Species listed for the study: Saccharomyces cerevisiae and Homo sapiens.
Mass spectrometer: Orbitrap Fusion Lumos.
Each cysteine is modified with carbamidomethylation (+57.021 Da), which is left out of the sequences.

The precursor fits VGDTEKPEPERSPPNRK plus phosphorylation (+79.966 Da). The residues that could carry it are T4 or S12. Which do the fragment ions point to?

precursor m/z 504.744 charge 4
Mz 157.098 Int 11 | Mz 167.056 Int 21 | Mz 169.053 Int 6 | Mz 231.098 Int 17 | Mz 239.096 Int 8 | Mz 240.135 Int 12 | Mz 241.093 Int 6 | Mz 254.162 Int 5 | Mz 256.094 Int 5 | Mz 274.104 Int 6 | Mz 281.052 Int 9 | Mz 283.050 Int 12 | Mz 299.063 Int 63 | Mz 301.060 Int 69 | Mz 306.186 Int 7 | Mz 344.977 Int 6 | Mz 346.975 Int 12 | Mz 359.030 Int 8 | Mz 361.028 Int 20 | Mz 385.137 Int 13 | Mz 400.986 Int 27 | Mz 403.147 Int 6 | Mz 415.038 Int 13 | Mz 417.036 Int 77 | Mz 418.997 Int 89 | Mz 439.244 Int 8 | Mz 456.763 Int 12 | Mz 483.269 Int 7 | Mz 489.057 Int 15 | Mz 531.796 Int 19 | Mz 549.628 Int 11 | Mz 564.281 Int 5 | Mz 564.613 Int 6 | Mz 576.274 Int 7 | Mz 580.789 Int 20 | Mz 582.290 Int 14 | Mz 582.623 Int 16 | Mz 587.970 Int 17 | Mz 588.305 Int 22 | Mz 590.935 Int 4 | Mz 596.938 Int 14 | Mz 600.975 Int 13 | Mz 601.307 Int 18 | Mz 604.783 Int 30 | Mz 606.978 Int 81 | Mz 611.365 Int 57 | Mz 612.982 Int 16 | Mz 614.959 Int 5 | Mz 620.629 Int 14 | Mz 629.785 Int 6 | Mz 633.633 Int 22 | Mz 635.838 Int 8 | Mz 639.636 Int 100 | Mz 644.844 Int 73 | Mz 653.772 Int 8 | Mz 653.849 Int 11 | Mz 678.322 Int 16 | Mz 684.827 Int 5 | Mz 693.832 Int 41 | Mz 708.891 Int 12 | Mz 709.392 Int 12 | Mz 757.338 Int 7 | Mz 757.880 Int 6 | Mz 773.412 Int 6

Evidence: y9++ at 580.789, y11++ at 693.832 and y12++ at 757.880. Fits S12. Does not fit T4. Result: site S12, VGDTEKPEPERS[Phospho]PPNRK.

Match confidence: secure, 99%
What each peak is: 157.098: b2+, 256.094: int. GDT-H2O, 274.104: int. GDT, 306.186: y5++, 403.147: int. GDTE, 483.269: y8-H3PO4++, 531.796: y9-H3PO4++, 580.789: y9++, 582.290: y14+++, 582.623: y14+++ iso1, 611.365: y5+, 620.629: y15+++, 639.636: y16+++, 644.844: y11-H3PO4++, 684.827: y11-H2O++, 693.832: y11++, 708.891: y12-H3PO4++, 709.392: y12-H3PO4++ iso1, 757.880: y12++, 773.412: y13-H3PO4++